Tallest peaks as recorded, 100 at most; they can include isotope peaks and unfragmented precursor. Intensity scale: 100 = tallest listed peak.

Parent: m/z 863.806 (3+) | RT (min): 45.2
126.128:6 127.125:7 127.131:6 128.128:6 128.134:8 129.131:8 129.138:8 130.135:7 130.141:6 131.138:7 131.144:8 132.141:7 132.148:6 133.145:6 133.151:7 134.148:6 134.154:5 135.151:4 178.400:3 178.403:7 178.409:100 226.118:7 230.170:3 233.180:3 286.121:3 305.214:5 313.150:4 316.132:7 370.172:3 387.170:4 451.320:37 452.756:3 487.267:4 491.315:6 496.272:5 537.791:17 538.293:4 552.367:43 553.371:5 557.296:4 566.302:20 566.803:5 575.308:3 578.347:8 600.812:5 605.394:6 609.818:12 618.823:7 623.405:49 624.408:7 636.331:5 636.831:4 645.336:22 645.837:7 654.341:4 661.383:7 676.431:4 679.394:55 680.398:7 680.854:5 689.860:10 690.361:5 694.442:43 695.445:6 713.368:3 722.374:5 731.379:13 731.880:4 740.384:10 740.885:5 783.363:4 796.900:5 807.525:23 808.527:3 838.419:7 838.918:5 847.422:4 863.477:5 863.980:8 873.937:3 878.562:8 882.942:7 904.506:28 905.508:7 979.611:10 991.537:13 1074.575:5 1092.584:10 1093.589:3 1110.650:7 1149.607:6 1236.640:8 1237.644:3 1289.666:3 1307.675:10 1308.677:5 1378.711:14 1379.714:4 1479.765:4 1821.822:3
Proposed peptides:
* [+304.2071]-SVSTPQSTGSAATMTALAATK[+304.2071], 99%
Protein match: Synergin gamma (SYNRG, Q9UMZ2)
Peak assignments:
m/z 451.320: y1
m/z 552.367: y2
m/z 623.405: y3
m/z 694.442: y4
m/z 807.525: y5
m/z 878.562: y6
m/z 979.611: y7
m/z 1110.650: y8
m/z 491.315: b2
m/z 578.347: b3
m/z 679.394: b4
m/z 904.506: b6
m/z 991.537: b7
m/z 1092.584: b8
m/z 1149.607: b9
m/z 1236.640: b10
m/z 1307.675: b11
m/z 1378.711: b12
m/z 1479.765: b13
m/z 605.394: y3-H2O
m/z 676.431: y4-H2O
m/z 661.383: b4-H2O
m/z 1074.575: b8-H2O
m/z 1289.666: b11-H2O
m/z 226.118: internal PQ
m/z 313.150: internal PQS
m/z 305.214: whole tag
m/z 126.128: reporter ion
m/z 127.125: reporter ion
m/z 127.131: reporter ion
m/z 128.128: reporter ion
m/z 128.134: reporter ion
m/z 129.131: reporter ion
m/z 129.138: reporter ion
m/z 130.135: reporter ion
m/z 130.141: reporter ion
m/z 131.138: reporter ion
m/z 131.144: reporter ion
m/z 132.141: reporter ion
m/z 132.148: reporter ion
m/z 133.145: reporter ion
m/z 133.151: reporter ion
m/z 134.148: reporter ion
m/z 134.154: reporter ion
m/z 135.151: reporter ion
m/z 553.371: y2+i
m/z 624.408: y3+i
m/z 680.398: b4+i
m/z 695.445: y4+i
m/z 808.527: y5+i
m/z 905.508: b6+i
m/z 1093.589: b8+i
m/z 1237.644: b10+i
m/z 1308.677: b11+i
m/z 1379.714: b12+i

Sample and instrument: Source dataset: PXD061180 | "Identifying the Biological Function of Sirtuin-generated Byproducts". Taxon: Homo sapiens. Sample details: strain: HCT116; material: cell lysate; extract: soluble fraction after 48-58 °C heat gradient; multiplexed treatments: water control, O-acetyl-ADP-ribose, ADP-ribose, nicotinamide, NAD, AMP (1 mM each). Digested with trypsin. Instrument and fragmentation method: Orbitrap Fusion Lumos, HCD.